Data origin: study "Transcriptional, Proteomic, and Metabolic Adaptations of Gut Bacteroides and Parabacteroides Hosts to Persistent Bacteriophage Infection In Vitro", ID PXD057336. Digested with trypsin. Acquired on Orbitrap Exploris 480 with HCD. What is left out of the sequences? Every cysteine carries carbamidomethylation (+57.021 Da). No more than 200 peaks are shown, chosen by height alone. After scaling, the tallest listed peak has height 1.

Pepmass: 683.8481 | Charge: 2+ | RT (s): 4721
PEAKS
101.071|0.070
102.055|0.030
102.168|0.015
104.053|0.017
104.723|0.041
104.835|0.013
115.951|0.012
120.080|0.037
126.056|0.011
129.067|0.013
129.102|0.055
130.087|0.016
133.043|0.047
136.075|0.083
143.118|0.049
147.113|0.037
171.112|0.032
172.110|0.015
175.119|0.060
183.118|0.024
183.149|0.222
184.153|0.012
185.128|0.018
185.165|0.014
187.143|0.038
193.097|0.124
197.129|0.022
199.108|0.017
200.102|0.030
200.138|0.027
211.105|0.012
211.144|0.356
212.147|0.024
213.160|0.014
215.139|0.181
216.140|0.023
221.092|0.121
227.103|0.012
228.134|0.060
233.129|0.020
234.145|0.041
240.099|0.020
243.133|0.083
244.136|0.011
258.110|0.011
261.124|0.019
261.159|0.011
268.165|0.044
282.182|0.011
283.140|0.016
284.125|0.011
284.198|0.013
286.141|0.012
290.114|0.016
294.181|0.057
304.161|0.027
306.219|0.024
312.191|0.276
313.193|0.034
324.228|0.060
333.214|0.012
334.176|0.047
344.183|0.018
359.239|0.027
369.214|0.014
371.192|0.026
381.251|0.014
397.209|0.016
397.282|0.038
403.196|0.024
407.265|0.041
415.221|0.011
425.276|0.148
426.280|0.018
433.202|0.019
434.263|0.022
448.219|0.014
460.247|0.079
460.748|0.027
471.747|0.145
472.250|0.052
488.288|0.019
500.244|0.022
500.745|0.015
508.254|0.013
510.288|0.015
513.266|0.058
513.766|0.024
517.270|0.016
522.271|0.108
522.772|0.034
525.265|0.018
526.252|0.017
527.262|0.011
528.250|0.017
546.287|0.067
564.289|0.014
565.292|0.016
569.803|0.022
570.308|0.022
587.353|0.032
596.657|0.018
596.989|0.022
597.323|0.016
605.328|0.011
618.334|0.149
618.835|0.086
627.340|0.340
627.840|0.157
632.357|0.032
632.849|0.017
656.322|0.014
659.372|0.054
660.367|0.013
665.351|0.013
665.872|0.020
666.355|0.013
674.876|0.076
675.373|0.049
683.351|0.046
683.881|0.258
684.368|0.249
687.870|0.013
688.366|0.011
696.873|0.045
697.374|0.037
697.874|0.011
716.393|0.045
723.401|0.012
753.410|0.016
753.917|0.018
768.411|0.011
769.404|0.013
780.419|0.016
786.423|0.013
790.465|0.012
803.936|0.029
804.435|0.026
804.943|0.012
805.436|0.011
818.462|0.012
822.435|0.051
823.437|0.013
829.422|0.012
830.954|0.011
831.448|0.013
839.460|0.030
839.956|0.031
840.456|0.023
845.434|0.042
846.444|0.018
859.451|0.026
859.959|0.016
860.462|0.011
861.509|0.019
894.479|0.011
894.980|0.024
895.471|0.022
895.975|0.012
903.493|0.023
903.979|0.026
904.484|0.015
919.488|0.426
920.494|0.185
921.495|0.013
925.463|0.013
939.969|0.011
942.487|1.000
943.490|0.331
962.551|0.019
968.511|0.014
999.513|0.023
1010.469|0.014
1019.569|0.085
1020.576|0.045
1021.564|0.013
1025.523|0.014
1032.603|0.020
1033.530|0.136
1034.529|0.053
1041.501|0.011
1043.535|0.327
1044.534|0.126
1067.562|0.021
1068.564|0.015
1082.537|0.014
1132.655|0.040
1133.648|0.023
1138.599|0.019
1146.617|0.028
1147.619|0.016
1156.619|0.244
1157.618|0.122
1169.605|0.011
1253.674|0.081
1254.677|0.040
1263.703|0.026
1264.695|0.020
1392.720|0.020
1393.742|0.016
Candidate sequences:
1. GYLNPYILEER (confidence 0.99)
Modifications: none | Formula: C63H95N15O19 | Theoretical neutral mass: 1365.6929 Da | Precursor error: -8.2 ppm | Matched intensity: 17% | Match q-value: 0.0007 | Measured neutral mass: 1365.682 Da
Fragment annotation:
y1: 175.119
y2: 304.161
y3: 433.202
y4: 546.287
y5: 659.372
y6: 822.435
y7: 919.488
y7++: 460.247
y8: 1033.530
y8++: 517.270
y9: 1146.617
b2: 221.092
b3: 334.176
b4: 448.219
y9-NH3++: 565.292
b5-H2O: 527.262
b5-NH3: 528.250
a2: 193.097
immonium E: 102.055
immonium Y: 136.075
y7++ isotope: 460.748
y6 isotope: 823.437
y7 isotope: 920.494
y7 2nd isotope: 921.495
y8 isotope: 1034.529
y9 isotope: 1147.619